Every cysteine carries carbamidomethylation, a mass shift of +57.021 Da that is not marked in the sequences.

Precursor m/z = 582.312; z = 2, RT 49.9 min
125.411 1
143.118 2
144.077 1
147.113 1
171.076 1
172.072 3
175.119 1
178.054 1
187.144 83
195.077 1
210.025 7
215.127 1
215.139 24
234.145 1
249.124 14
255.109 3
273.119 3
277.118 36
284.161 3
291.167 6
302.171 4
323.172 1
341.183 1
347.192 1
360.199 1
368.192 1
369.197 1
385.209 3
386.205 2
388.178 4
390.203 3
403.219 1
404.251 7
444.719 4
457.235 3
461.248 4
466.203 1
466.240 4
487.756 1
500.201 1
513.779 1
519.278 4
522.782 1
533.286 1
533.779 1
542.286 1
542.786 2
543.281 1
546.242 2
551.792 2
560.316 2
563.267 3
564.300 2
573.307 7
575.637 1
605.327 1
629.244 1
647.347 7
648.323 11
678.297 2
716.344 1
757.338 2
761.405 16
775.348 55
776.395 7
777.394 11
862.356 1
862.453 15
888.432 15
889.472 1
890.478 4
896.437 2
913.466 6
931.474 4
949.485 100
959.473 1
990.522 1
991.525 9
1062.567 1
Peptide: TLSTLEDIGSK - secure, 99%
Modifications: none; Theoretical neutral mass: 1162.6081 Da; Neutral mass: 1162.609 Da; Residues whose order the peaks leave open: none
Peak identities: 949.485 y(9), 187.144 a(2), 215.139 b(2), 761.405 y(7), 862.453 y(8), 648.323 y(6), 404.251 y(4), 573.307 prec-H2O++, 291.167 y(3), 931.474 y(9)-H2O, 466.240 y(9)-H2O++, 519.278 y(5), 302.171 b(3), 385.209 b(4)-H2O, 284.161 b(3)-H2O, 1062.567 y(10), 234.145 y(2), 403.219 b(4), 147.113 y(1), 522.782 y(10)-H2O++

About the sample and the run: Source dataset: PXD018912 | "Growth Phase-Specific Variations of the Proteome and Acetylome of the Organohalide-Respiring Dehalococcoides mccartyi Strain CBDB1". Taxonomy: Dehalococcoides mccartyi CBDB1. The study examines how the proteome and the lysine acetylome of the organohalide-respiring bacterium Dehalococcoides mccartyi strain CBDB1 change across growth phases when it grows on 1,2,3-trichlorobenzene. Triplicate cultures were harvested in exponential and stationary phase. A second experiment also covered the inoculum and a control culture without electron acceptor, alongside transcript quantification of reductive dehalogenase genes. Sample details: strain: CBDB1; material: cells; medium: carbonate-buffered synthetic medium with acetate, hydrogen and 1,2,3-trichlorobenzene. For digestion, trypsin was used.